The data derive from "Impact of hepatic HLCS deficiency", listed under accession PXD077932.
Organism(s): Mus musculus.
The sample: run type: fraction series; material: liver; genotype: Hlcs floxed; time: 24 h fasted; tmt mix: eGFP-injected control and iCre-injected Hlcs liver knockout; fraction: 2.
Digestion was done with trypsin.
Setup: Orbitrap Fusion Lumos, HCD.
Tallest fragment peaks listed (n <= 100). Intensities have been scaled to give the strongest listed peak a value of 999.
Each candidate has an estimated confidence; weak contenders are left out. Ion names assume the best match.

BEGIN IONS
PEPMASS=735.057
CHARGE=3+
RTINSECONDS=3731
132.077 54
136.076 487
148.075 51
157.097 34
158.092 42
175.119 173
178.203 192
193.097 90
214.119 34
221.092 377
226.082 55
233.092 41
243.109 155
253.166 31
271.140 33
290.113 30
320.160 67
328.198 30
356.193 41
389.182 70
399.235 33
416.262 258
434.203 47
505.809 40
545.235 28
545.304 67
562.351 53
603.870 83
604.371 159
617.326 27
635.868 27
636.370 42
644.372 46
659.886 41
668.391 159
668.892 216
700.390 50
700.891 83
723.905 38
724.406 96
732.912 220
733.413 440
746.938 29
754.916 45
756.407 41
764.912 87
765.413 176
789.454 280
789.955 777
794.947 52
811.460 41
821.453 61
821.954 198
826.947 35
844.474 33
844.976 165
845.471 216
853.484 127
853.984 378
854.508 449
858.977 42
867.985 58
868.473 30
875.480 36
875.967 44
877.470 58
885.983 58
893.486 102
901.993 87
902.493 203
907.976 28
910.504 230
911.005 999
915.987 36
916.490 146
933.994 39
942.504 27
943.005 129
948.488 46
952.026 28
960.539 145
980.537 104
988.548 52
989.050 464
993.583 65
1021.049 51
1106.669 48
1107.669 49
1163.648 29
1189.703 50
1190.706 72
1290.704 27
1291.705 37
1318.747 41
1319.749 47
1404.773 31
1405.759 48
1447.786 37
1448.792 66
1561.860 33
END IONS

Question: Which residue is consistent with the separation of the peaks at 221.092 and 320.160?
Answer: The interval measures 99.068 and matches valine (V), residue mass 99.068.

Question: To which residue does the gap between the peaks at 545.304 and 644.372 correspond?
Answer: Gap 99.068: valine (V), residue mass 99.068.

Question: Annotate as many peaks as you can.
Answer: 136.076 imm Y, 158.092 y1-NH3, 175.119 y1, 193.097 a2, 221.092 b2, 271.140 int. GVN, 320.160 b3, 328.198 y3-NH3, 356.193 int. NQL, 399.235 y4-NH3, 416.262 y4, 434.203 b4, 505.809 y9^2+, 545.235 b5-NH3, 545.304 y5, 562.351 y10^2+, 603.870 y11-CH4SO^2+, 635.868 y11^2+, 636.370 y11^2+ isotope, 644.372 y6, 668.391 y12-CH4SO^2+, 668.892 y12-CH4SO^2+ isotope, 700.390 y12^2+, 700.891 y12^2+ isotope, 732.912 y13-CH4SO^2+, 764.912 y13^2+, 789.454 y14-CH4SO^2+, 821.453 y14^2+, 854.508 y8, 910.504 y16-CH4SO^2+, 933.994 y16-NH3^2+, 942.504 y16^2+, 993.583 y9-NH3, 1106.669 y10-NH3, 1107.669 y10-NH3 isotope

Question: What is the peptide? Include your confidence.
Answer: YGVNQLEEM[Oxidation]LRPLVEAGLR [0.99]

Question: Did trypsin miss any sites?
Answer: No missed sites.

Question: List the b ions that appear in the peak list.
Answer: b2, b3 and b4.

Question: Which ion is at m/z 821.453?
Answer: You are looking at y14^2+ at m/z 821.453, which corresponds to the last 14 residues (LEEMLRPLVEAGLR), charge 2+.